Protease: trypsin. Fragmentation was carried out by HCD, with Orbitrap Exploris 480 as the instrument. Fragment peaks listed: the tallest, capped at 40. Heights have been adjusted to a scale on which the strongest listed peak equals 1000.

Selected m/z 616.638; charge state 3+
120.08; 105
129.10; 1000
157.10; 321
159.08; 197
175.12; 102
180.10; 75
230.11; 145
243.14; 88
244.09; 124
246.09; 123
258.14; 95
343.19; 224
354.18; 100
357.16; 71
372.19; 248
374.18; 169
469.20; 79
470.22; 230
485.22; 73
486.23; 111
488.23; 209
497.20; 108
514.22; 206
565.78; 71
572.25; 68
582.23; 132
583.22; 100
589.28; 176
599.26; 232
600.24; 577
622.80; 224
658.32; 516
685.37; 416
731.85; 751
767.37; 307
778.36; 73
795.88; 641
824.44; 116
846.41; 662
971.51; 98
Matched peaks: 175.12 (y1) | 685.37 (y5) | 343.19 (y5++) | 565.78 (y10++) | 622.80 (y11++) | 658.32 (y12++) | 731.85 (y13++) | 767.37 (y14++) | 795.88 (y15++) | 846.41 (y16++) | 157.10 (b2) | 258.14 (b3) | 129.10 (a2) | 159.08 (int. TG) | 230.11 (int. TGA) | 120.08 (imm(F))
Proposed peptides:
  GVTGAFANSGVSDPQRER, near certain, 99%
Modifications: none
Calculated monoisotopic mass: 1846.8922 Da
Bonds covered: 9 of 17
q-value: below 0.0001
Observed mass: 1846.892 Da